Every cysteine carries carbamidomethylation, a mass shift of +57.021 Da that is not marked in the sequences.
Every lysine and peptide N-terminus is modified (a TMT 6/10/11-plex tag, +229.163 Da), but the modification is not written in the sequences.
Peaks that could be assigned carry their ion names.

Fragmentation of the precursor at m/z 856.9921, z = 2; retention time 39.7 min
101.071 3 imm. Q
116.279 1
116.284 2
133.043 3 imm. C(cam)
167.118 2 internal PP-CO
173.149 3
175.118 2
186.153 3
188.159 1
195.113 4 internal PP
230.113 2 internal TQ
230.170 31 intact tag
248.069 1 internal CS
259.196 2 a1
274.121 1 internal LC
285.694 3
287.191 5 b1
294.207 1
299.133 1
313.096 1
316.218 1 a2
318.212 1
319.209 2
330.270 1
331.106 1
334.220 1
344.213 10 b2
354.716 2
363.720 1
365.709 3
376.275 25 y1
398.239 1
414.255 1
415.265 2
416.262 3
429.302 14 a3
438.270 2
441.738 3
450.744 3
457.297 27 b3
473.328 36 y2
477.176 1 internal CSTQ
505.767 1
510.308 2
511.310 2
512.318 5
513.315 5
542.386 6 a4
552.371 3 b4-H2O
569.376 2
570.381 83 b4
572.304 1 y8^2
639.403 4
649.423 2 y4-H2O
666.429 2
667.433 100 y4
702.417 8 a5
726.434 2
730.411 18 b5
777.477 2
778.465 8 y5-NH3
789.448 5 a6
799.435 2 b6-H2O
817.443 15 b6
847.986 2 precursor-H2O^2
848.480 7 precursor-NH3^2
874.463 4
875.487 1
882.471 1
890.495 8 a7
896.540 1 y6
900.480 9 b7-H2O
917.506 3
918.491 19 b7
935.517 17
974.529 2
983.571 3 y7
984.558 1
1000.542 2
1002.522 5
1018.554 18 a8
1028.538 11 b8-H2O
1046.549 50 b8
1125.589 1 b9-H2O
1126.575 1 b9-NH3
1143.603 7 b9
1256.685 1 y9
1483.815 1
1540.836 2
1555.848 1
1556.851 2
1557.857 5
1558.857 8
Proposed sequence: GGLLCSTQPPPK
P(correct): 99%
Formula: C70[13C]8H131N17[15N]2O21S | Precursor error: -0.0 ppm | Share of listed intensity explained: 82% | Backbone bonds with an ion: 11 of 11 | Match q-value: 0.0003 | Observed mass: 1711.970 Da | Residues whose order the peaks leave open: none

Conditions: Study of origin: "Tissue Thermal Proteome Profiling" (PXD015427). Species of origin: Rattus norvegicus. Proteolysis was carried out with trypsin. The peptide ions were fragmented by HCD; the mass spectrometer was Q Exactive.